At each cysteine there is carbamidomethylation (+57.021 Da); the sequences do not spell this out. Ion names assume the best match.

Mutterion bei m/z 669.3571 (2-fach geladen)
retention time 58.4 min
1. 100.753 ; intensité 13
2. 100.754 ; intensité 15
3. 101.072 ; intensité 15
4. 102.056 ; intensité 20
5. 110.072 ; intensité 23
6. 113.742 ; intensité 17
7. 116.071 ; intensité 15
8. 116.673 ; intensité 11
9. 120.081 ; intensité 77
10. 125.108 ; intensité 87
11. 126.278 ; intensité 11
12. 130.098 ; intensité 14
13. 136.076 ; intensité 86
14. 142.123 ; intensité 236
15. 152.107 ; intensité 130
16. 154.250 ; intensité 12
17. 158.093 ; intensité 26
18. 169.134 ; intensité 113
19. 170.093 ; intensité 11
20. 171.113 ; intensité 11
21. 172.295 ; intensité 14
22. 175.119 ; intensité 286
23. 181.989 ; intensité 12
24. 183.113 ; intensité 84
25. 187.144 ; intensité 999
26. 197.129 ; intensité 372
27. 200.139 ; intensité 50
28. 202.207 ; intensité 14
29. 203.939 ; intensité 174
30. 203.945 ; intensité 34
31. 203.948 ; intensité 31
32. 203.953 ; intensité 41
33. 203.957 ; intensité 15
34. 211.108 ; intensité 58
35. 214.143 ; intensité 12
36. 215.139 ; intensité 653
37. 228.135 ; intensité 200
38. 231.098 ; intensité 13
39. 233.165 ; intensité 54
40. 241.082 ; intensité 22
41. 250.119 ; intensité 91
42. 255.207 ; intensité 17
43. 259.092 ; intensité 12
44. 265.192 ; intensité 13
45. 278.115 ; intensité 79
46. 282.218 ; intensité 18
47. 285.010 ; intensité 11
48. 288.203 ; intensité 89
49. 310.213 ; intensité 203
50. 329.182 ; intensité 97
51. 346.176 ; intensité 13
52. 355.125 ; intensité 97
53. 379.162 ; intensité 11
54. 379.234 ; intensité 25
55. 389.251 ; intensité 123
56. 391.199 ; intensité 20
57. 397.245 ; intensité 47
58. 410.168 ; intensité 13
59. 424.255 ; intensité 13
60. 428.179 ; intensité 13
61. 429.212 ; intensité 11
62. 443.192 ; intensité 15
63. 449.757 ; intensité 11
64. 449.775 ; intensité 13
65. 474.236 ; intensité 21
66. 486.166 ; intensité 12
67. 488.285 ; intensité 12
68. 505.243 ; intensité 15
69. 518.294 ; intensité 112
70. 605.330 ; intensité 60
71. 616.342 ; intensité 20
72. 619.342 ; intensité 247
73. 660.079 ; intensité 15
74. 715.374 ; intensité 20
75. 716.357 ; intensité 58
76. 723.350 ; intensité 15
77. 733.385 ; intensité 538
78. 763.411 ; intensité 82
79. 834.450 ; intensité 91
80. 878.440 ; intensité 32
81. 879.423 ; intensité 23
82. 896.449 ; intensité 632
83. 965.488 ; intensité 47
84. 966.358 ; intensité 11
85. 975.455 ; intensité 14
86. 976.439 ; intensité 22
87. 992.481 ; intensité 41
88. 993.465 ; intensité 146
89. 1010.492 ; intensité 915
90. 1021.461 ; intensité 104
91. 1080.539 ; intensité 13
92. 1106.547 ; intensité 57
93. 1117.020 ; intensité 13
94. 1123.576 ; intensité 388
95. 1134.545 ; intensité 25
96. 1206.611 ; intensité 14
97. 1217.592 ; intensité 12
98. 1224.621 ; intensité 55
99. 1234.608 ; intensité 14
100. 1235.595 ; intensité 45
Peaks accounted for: 175.119: y1 +R, 288.203: y2 +I, 389.251: y3 +T, 518.294: y4 +E, 619.342: y5 +T, 733.385: y6 +N, 896.449: y7 +Y, 1010.492: y8 +N, 1123.576: y9 +I, 1224.621: y10 +T, 215.139: b2 +LT, 605.330: b5 +INY, 158.093: y1-17, 715.374: y6-18, 716.357: y6-17, 878.440: y7-18, 879.423: y7-17, 992.481: y8-18, 993.465: y8-17, 1106.547: y9-17, 1206.611: y10-18, 197.129: b2-18, 310.213: b3-18, 424.255: b4-18, 187.144: a2, 200.139: int(IN-28), 228.135: int(IN), 231.098: int(TE), 250.119: int(NY-28), 278.115: int(NY), 329.182: int(TIN), 379.162: int(YNT), 391.199: int(INY), 505.243: int(INYN), 102.056: imm E, 136.076: imm Y
Possible identities: {"LTINYNTETIR": "almost certain"}
Modifications: none
Theoretical neutral mass: 1336.6987 Da
Explained intensity: 75%
Cleavages seen: 10 of 10
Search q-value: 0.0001
Neutral mass: 1336.700 Da
Residues whose order the peaks leave open: none

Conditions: The protease used was trypsin. MS/MS acquired on Q Exactive.